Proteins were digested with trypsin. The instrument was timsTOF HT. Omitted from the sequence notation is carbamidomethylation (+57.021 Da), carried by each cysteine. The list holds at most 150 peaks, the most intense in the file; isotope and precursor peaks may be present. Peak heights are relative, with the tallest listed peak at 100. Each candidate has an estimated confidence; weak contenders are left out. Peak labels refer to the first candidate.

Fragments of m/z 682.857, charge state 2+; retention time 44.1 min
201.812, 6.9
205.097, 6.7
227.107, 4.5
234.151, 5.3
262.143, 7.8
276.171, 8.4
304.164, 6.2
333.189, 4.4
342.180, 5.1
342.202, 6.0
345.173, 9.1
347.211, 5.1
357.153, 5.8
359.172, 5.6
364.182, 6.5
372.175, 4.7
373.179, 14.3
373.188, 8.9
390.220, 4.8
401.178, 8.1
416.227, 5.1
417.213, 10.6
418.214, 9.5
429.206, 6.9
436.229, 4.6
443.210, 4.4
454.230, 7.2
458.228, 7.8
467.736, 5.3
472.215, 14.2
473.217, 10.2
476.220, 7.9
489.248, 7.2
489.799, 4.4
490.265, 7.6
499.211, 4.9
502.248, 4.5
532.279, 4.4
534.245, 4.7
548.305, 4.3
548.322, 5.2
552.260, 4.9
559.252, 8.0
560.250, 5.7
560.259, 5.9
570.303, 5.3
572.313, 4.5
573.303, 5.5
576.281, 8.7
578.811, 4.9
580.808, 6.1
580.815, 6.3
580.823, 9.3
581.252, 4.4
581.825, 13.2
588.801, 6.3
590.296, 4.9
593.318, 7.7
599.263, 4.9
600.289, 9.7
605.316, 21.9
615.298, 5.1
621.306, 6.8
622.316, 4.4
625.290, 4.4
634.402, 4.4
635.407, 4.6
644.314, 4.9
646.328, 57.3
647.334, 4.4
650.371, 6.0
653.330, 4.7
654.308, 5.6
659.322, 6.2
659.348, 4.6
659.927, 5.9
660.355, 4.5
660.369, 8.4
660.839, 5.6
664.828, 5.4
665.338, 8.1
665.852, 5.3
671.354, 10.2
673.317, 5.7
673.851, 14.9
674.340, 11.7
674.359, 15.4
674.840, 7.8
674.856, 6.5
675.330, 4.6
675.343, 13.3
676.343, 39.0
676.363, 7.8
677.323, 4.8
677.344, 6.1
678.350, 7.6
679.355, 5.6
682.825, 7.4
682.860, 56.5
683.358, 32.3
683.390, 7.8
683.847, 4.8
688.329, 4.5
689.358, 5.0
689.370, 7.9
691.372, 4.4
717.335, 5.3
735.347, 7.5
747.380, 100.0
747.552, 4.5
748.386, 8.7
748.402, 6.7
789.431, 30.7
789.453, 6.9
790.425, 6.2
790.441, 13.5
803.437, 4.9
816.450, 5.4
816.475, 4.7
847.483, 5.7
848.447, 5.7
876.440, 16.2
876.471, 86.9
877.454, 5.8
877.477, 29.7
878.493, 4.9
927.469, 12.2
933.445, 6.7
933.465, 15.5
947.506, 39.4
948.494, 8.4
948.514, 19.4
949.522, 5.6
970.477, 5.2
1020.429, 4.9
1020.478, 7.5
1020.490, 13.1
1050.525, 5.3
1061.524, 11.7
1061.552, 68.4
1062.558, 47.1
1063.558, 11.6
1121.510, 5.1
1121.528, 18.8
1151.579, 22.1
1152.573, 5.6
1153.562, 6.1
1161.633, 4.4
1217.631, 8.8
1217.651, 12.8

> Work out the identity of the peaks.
[(205.097, "b2"), (276.171, "a3"), (304.164, "b3"), (342.180, "internal GVNA"), (345.173, "y3-H2O"), (372.175, "internal EIE"), (401.178, "b4-NH3"), (472.215, "b5-NH3"), (489.248, "b5"), (559.252, "b6-NH3"), (560.259, "b6-NH3 13C"), (576.281, "b6"), (580.815, "y11²⁺"), (605.316, "y5"), (659.322, "y6-NH3"), (671.354, "b7-H2O"), (673.851, "parent-H2O²⁺"), (674.340, "parent-NH3²⁺"), (674.840, "parent-NH3²⁺ 13C"), (676.343, "y6"), (677.344, "y6 13C"), (682.860, "parent²⁺"), (683.358, "parent²⁺ 13C"), (689.358, "b7"), (789.431, "y7"), (790.441, "y7 13C"), (876.471, "y8"), (877.477, "y8 13C"), (947.506, "y9"), (948.514, "y9 13C"), (949.522, "y9 13C2"), (1061.552, "y10"), (1062.558, "y10 13C"), (1063.558, "y10 13C2"), (1217.631, "y12")]

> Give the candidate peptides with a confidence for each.
FGVNASIAEIESK (prob. 0.99)

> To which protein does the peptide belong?
Small ribosomal subunit protein eS4 (rps4e, A0ABY6HV52), residues 209 to 221.

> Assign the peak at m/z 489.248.
The peak at m/z 489.248 belongs to b5, i.e. the first 5 residues (FGVNA), charge 1+.